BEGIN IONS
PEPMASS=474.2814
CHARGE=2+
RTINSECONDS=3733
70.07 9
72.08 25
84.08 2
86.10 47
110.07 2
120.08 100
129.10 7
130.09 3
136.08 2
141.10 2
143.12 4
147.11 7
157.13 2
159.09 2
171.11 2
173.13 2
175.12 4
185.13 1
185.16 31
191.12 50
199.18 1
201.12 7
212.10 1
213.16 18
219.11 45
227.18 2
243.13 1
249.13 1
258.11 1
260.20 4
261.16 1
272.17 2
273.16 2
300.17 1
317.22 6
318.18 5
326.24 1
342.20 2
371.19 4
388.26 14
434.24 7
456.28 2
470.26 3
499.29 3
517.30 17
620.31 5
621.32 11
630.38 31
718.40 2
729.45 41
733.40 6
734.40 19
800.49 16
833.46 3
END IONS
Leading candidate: FAVIEAGLK, secure, 99%
Chemical formula: C45H74N10O12
Calculated monoisotopic mass: 946.5488 Da
Error: -0.5 ppm
Measured neutral mass: 946.548 Da
Annotated peaks: y1 +K = 147.11, y2 +L = 260.20, y3 +G = 317.22, y4 +A = 388.26, y5 +E = 517.30, y6 +I = 630.38, y7 +V = 729.45, y8 +A = 800.49, b2 +FA = 219.11, b3 +V = 318.18, y1-H2O = 129.10, y1-NH3 = 130.09, y5-H2O = 499.29, b3-H2O = 300.17, a2 = 191.12, internal-AV-CO = 143.12, internal-AV = 171.11, internal-VI-CO = 185.16, internal-VI = 213.16, internal-IE = 243.13, internal-EAG = 258.11, internal-VIE = 342.20, internal-IEAG = 371.19, imm. V = 72.08, imm. K-NH3 = 84.08, imm. L/I = 86.10, imm. F = 120.08

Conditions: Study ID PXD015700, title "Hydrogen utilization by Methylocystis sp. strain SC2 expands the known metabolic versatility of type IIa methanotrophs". Material from Methylocystis hydrogenophila was analysed. Conditions of this sample: strain: SC2; material: cells. The peptides come from proteins digested with trypsin. Acquisition instrument: Q Exactive.